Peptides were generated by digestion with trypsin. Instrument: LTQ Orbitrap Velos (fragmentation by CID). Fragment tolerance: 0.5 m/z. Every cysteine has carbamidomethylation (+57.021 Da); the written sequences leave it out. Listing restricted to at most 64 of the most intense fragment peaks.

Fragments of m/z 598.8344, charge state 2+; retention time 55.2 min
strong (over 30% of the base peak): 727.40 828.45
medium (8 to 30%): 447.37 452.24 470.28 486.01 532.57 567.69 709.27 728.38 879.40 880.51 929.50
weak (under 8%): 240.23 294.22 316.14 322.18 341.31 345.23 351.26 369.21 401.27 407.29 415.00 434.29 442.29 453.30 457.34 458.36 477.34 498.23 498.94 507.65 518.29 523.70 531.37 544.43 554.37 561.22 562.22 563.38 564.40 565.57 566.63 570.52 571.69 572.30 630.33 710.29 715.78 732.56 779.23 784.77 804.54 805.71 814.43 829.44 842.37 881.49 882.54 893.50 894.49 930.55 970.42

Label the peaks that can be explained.
727.40  y7
828.45  y8
728.38  y7 iso1
452.24  b5-18
929.50  y9
470.28  b5
829.44  y8 iso1
531.37  y5
930.55  y9 iso1
369.21  b4
630.33  y6
341.31  a4
345.23  y3
453.30  b5-18 iso1
442.29  a5
351.26  b4-18
240.23  a3

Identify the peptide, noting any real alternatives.
GPLTTPVGEGIR
Estimated confidence: confident